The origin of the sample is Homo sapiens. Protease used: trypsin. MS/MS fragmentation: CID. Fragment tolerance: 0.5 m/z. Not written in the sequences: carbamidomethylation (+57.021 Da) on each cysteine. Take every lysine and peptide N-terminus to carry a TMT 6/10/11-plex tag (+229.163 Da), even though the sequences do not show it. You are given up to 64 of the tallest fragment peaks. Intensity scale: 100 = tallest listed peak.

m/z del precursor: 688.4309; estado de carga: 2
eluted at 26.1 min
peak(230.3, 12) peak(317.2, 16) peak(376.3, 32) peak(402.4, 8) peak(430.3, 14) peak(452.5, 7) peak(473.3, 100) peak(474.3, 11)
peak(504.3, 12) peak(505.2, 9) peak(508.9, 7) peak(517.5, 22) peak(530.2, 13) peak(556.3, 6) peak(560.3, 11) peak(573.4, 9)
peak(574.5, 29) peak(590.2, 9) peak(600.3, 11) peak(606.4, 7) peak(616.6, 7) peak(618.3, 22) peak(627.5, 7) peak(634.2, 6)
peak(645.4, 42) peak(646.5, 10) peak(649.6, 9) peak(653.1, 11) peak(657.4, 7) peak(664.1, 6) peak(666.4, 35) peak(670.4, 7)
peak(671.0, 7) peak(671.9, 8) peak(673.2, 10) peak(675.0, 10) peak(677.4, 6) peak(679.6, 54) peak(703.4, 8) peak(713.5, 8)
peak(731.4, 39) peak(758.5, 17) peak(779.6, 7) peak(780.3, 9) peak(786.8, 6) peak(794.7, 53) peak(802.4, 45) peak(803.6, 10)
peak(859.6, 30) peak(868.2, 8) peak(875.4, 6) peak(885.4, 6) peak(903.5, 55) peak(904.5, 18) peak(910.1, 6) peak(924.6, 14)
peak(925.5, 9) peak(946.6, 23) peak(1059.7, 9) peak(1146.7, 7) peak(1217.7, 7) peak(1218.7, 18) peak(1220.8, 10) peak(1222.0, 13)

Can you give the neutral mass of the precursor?
The value is 1374.847 Da, the product of (m/z − 1.00728) and 2.

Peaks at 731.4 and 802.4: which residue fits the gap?
Delta = 71.0; match: alanine (A) (residue mass 71.0).

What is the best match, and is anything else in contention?
SLSTLATPK
Conf.: confident

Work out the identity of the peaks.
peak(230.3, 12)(?) peak(317.2, 16)(b(1)) peak(376.3, 32)(y(1)) peak(402.4, 8)(a(2)) peak(430.3, 14)(b(2)) peak(452.5, 7)(?) peak(473.3, 100)(y(2)) peak(474.3, 11)(y(2) isotope)
peak(504.3, 12)(?) peak(505.2, 9)(?) peak(508.9, 7)(?) peak(517.5, 22)(b(3)) peak(530.2, 13)(?) peak(556.3, 6)(y(3)-H2O) peak(560.3, 11)(?) peak(573.4, 9)(?)
peak(574.5, 29)(y(3)) peak(590.2, 9)(?) peak(600.3, 11)(b(4)-H2O) peak(606.4, 7)(?) peak(616.6, 7)(?) peak(618.3, 22)(b(4)) peak(627.5, 7)(y(4)-H2O) peak(634.2, 6)(?)
peak(645.4, 42)(y(4)) peak(646.5, 10)(y(4) isotope) peak(649.6, 9)(?) peak(653.1, 11)(?) peak(657.4, 7)(?) peak(664.1, 6)(?) peak(666.4, 35)(?) peak(670.4, 7)(?)
peak(671.0, 7)(?) peak(671.9, 8)(?) peak(673.2, 10)(?) peak(675.0, 10)(?) peak(677.4, 6)(?) peak(679.6, 54)(parent-H2O++) peak(703.4, 8)(a(5)) peak(713.5, 8)(b(5)-H2O)
peak(731.4, 39)(b(5)) peak(758.5, 17)(y(5)) peak(779.6, 7)(?) peak(780.3, 9)(?) peak(786.8, 6)(?) peak(794.7, 53)(?) peak(802.4, 45)(b(6)) peak(803.6, 10)(b(6) isotope)
peak(859.6, 30)(y(6)) peak(868.2, 8)(?) peak(875.4, 6)(?) peak(885.4, 6)(b(7)-H2O) peak(903.5, 55)(b(7)) peak(904.5, 18)(b(7) isotope) peak(910.1, 6)(?) peak(924.6, 14)(?)
peak(925.5, 9)(?) peak(946.6, 23)(y(7)) peak(1059.7, 9)(y(8)) peak(1146.7, 7)(?) peak(1217.7, 7)(?) peak(1218.7, 18)(?) peak(1220.8, 10)(?) peak(1222.0, 13)(?)

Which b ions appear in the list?
b1, b2, b3, b4, b5, b6 and b7.